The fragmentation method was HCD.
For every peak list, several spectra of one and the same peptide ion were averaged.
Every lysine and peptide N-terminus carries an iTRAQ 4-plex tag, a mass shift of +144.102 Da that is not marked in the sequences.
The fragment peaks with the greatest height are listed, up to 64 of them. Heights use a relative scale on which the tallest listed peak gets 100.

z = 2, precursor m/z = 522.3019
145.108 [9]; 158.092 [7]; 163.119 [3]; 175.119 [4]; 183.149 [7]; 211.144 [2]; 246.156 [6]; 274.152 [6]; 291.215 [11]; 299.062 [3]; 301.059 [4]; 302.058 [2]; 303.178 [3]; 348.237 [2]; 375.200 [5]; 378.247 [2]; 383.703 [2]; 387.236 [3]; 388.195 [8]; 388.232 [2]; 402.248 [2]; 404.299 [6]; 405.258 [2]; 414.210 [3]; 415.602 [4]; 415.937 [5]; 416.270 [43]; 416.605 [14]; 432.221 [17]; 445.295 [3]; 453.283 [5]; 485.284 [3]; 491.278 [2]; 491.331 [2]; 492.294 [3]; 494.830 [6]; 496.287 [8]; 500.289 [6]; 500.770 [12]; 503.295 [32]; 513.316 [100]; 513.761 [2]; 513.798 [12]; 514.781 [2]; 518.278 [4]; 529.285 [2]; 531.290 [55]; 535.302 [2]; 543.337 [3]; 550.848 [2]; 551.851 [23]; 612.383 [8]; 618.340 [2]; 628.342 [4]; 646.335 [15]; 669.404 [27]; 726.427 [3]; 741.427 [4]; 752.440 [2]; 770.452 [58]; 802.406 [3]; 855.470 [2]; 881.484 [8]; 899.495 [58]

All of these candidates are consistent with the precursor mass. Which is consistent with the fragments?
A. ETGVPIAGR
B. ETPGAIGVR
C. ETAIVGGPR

(A)
Ion matches (b and y): 12 for A, 6 for B and 6 for C.

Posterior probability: 0.99
Peak identities:
145.108 cleaved tag
158.092 y1-NH3
175.119 y1
183.149 PI-CO internal
211.144 PI internal
246.156 a1
274.152 b1
303.178 y3
375.200 b2
414.210 b3-H2O
432.221 b3
496.287 y5-NH3
503.295 a4
513.316 y5
531.290 b4
612.383 y6
628.342 b5
669.404 y7
741.427 b6
752.440 y8-H2O
770.452 y8